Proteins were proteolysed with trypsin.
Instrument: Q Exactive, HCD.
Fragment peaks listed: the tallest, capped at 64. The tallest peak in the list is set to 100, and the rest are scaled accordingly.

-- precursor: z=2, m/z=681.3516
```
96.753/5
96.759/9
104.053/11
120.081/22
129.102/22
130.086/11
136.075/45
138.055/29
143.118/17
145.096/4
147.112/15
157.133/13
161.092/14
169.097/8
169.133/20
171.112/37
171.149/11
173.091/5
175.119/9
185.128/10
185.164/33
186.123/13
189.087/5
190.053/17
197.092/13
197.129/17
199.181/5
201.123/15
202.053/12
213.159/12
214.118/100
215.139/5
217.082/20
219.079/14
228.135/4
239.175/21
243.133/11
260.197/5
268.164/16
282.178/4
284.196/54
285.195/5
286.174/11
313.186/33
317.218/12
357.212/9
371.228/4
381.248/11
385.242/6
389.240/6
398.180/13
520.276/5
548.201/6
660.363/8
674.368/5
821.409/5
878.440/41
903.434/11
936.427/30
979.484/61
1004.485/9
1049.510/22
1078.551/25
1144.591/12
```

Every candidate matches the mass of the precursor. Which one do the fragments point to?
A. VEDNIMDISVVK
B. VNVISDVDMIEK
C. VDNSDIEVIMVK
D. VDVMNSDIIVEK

B, VNVISDVDMIEK.

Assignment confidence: fairly high, 95%
Marked peaks: 147.112 is y(1); 389.240 is y(3); 520.276 is y(4); 936.427 is y(8); 1049.510 is y(9); 214.118 is b(2); 313.186 is b(3); 129.102 is y(1)-H2O; 130.086 is y(1)-NH3; 371.228 is y(3)-H2O; 197.092 is b(2)-NH3; 186.123 is a(2); 285.195 is a(3); 104.053 is immonium M